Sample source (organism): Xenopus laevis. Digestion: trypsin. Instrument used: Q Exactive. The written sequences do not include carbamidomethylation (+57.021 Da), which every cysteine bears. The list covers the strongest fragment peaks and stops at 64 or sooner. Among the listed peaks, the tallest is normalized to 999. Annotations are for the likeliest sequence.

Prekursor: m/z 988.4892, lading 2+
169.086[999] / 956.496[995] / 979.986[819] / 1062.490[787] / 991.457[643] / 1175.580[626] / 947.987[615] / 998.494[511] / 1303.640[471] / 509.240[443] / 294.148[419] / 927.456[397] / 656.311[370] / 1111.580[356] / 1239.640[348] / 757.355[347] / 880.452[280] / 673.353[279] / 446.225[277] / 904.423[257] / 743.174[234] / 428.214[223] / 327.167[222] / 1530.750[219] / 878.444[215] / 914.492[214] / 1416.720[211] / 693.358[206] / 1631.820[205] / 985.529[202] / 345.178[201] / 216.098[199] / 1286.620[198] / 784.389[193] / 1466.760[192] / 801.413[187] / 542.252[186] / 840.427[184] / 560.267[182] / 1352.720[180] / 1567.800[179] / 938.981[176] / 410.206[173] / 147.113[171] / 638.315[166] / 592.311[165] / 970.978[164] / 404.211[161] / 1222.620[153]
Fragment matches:
147.113,y1
294.148,y2
509.240,y4
656.311,y5
757.355,y6
904.423,y7
991.457,y8
1062.490,y9
1175.580,y10
1303.640,y11
1416.720,y12
1530.750,y13
1631.820,y14
880.452,y15++
345.178,b3
446.225,b4
560.267,b5
673.353,b6
801.413,b7
914.492,b8
985.529,b9
592.311,y5-CH4SO
693.358,y6-CH4SO
840.427,y7-CH4SO
927.456,y8-CH4SO
998.494,y9-CH4SO
1111.580,y10-CH4SO
1239.640,y11-CH4SO
1286.620,y11-NH3
1352.720,y12-CH4SO
1466.760,y13-CH4SO
327.167,b3-H2O
428.214,b4-H2O
542.252,b5-H2O
784.389,b7-NH3
956.496,parent-CH4SO++
979.986,parent-NH3++
216.098,TN internal
Matches: {"ESKTNLQLASFTFSQM(ox)K": "confident, 99%"}
Modified residues: oxidation on M16
Molecular formula: C86H138N22O29S
Mass error: -4.2 ppm
Matched intensity: 80%
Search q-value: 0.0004
Neutral mass: 1974.964 Da
Residues whose order the peaks leave open: E1-S2, S14-Q15